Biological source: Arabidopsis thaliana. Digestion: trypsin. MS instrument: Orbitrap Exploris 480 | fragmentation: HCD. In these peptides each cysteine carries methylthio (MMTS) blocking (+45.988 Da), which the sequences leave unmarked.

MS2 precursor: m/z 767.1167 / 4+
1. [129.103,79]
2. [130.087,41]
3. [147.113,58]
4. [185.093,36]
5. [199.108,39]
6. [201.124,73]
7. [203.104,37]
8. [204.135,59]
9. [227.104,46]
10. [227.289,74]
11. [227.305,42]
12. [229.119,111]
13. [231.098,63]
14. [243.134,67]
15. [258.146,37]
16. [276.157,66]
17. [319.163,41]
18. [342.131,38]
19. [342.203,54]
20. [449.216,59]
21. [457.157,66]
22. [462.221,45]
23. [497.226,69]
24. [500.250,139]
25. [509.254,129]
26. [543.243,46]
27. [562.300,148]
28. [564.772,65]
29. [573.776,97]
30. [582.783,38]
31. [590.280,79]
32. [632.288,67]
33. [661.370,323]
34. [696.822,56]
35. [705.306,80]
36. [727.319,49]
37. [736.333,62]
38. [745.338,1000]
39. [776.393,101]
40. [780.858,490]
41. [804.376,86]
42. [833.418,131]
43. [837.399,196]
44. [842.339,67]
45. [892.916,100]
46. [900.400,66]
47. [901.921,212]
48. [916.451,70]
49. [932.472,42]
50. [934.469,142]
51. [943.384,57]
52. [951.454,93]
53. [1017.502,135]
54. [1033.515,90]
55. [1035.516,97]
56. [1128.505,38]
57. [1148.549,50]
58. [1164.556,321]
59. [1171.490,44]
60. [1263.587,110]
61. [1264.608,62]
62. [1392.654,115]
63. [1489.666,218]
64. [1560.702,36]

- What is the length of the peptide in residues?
  The peptide is 27 residues long.

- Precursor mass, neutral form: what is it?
  Mass (neutral) 3064.438 Da, computed as (m/z − 1.00728) × 4.

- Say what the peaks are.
  147.113 = y1+ | 276.157 = y2+ | 203.104 = y3++ | 462.221 = y4+ | 590.280 = y5+ | 705.306 = y6+ | 804.376 = y7+ | 932.472 = y8+ | 1033.515 = y9+ | 1148.549 = y10+ | 1263.587 = y11+ | 632.288 = y11++ | 1489.666 = y13+ | 745.338 = y13++ | 497.226 = y13+++ | 1560.702 = y14+ | 780.858 = y14++ | 837.399 = y15++ | 901.921 = y16++ | 951.454 = y17++ | 449.216 = b3+ | 562.300 = b4+ | 661.370 = b5+ | 776.393 = b6+ | 833.418 = b7+ | 934.469 = b8+ | 1035.516 = b9+ | 1164.556 = b10+ | 582.783 = b10++ | 1392.654 = b12+ | 129.103 = y1-H2O+ | 130.087 = y1-NH3+ | 258.146 = y2-H2O+ | 736.333 = y13-H2O++ | 892.916 = y16-H2O++ | 916.451 = b8-H2O+ | 1017.502 = b9-H2O+ | 509.254 = b9-H2O++ | 573.776 = b10-H2O++ | 199.108 = int(PE-CO) | 201.124 = int(EV-CO) | 227.104 = int(PE) | 229.119 = int(EV) | 231.098 = int(TE) | 243.134 = int(EI) | 342.131 = int(PED) | 342.203 = int(EIV) | 457.157 = int(PEDD)

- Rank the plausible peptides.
  - RYEIVN[Deamidated]GTTEVELAPEDDTKVDQGEEK [99%]